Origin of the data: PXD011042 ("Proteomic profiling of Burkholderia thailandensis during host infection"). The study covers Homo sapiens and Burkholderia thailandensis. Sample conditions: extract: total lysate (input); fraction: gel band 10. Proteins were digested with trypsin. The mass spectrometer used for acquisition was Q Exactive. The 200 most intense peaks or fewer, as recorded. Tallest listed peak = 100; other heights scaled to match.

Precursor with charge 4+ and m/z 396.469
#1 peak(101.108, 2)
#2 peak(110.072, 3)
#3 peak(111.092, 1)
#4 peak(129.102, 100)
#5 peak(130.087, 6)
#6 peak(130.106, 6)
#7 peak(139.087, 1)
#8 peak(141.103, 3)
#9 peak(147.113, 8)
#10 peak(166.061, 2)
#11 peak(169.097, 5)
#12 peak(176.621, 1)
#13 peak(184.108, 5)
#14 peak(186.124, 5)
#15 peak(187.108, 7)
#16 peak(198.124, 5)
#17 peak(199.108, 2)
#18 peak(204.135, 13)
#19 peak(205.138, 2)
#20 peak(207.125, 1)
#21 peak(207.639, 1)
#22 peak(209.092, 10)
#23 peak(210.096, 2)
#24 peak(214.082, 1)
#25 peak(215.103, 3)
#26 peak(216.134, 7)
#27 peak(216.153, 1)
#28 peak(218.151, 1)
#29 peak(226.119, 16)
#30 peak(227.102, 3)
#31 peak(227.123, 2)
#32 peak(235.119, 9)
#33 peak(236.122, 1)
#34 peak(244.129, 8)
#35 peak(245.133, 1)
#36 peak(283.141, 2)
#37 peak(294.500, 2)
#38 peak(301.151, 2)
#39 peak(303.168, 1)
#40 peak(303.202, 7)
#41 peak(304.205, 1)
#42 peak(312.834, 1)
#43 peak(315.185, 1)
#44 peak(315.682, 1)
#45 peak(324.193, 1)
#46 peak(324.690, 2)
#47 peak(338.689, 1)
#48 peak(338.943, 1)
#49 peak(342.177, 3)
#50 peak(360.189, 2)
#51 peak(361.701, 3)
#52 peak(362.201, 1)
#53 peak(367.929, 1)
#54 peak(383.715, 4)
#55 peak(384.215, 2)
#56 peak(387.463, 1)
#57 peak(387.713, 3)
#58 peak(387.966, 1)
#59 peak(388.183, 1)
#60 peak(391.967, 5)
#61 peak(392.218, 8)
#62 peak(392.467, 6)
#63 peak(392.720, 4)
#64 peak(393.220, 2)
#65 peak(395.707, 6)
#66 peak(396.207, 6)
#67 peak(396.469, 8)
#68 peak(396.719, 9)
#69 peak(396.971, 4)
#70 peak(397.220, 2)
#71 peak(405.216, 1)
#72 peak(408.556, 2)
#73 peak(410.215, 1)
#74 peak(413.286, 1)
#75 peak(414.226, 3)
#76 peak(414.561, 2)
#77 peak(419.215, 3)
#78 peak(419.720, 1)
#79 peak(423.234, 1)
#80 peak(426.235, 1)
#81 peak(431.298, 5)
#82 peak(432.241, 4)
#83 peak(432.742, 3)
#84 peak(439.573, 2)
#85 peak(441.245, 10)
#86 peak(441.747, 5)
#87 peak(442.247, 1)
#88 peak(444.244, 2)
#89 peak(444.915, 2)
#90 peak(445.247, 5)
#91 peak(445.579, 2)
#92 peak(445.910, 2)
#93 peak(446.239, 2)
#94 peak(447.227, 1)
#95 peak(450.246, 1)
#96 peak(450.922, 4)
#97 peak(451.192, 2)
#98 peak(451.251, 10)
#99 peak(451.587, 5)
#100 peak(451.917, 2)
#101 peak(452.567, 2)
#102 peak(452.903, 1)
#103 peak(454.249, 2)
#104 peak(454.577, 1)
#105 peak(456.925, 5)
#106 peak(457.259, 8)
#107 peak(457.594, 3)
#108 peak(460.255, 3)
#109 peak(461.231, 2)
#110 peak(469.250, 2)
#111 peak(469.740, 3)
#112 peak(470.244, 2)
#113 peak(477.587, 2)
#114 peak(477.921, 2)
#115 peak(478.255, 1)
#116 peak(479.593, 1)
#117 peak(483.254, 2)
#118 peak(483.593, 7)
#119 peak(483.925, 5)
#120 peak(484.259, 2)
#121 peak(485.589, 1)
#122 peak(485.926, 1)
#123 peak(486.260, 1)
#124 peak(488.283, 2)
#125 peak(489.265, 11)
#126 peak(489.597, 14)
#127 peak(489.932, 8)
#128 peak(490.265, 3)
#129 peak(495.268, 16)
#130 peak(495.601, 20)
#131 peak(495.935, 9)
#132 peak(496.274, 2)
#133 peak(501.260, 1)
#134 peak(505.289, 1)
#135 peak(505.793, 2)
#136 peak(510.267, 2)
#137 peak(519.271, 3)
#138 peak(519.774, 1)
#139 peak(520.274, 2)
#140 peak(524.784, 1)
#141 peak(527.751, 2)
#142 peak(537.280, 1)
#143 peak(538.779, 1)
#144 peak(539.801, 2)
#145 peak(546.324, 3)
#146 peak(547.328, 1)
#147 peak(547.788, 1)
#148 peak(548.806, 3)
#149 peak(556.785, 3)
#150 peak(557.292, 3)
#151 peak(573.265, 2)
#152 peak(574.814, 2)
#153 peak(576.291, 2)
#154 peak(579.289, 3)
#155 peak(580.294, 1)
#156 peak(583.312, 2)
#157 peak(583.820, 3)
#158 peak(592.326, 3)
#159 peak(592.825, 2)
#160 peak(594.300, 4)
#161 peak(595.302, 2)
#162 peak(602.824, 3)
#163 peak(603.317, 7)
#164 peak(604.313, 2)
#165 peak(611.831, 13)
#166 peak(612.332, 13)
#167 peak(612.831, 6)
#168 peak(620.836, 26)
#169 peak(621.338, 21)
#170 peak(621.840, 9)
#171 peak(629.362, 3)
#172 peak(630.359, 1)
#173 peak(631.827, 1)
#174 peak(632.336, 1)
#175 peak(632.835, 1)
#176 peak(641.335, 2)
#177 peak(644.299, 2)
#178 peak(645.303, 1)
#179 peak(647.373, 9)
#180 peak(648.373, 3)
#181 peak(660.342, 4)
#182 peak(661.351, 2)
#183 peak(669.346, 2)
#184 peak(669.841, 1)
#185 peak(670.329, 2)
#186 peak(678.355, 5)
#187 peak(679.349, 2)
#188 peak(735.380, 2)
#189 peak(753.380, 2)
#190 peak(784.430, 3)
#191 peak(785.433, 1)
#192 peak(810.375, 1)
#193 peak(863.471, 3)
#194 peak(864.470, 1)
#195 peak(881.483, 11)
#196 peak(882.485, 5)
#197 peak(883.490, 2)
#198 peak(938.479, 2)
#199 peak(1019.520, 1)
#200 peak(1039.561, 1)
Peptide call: VDKGSSKPHTDKVGK - high
Chemical formula: C67H115N21O23; Explained intensity: 61%; Backbone bonds with an ion: 14 of 14; Source protein: Large ribosomal subunit protein uL11 (rplK, Q2SU15); Residues: 86-100; Taxon: Burkholderia thailandensis
Peak annotations:
y1	147.113
y2	204.135
y3	303.202
y4	431.298
y4²⁺	216.153
y5	546.324
y6	647.373
y6²⁺	324.193
y7	784.430
y8	881.483
y8²⁺	441.245
y8³⁺	294.500
y9²⁺	505.289
y10²⁺	548.806
y11²⁺	592.326
y12²⁺	620.836
y12³⁺	414.226
y13³⁺	456.925
y14³⁺	495.268
b2	215.103
b5²⁺	244.129
b9³⁺	312.834
b10²⁺	519.271
b14³⁺	479.593
y1-H2O	129.102
y1-NH3	130.087
y2-H2O	186.124
y4-H2O	413.286
y4-NH3²⁺	207.639
y6-H2O	629.362
y6-H2O²⁺	315.185
y7-H2O²⁺	383.715
y8-H2O	863.471
y8-H2O²⁺	432.241
y10-H2O²⁺	539.801
y12-H2O²⁺	611.831
b10-H2O	1019.520
b10-H2O²⁺	510.267
b12-H2O²⁺	631.827
a2	187.108
p-H2O⁴⁺	391.967
p⁴⁺	396.469
int(DKG)	301.151
int(SSK)	303.168
int(KGSS)	360.189
int(DKGS)	388.183
int(TDKV)	444.244
int(SKPH)	450.246
int(PHTD)	451.192
int(PHTDK)	579.289
int(PHTDKV)	678.355
immonium K	101.108
immonium H	110.072
y1-H2O iso1	130.106
y2 iso1	205.138
y3 iso1	304.205
y7-H2O²⁺ iso1	384.215
p-H2O⁴⁺ iso1	392.218
p-H2O⁴⁺ iso2	392.467
p-H2O⁴⁺ iso3	392.720
p⁴⁺ iso1	396.719
p⁴⁺ iso2	396.971
p⁴⁺ iso3	397.220
y12³⁺ iso1	414.561
y8-H2O²⁺ iso1	432.742
y8²⁺ iso1	441.747
y8²⁺ iso2	442.247
y13³⁺ iso1	457.259
y13³⁺ iso2	457.594
y14³⁺ iso1	495.601
y14³⁺ iso2	495.935
y14³⁺ iso3	496.274
b10²⁺ iso1	519.774
y5 iso1	547.328
int(PHTDK) iso1	580.294
y11²⁺ iso1	592.825
y12-H2O²⁺ iso1	612.332
y12-H2O²⁺ iso2	612.831
y12²⁺ iso1	621.338
y12²⁺ iso2	621.840
y6 iso1	648.373
y7 iso1	785.433
y8-H2O iso1	864.470
y8 iso1	882.485
y8 iso2	883.490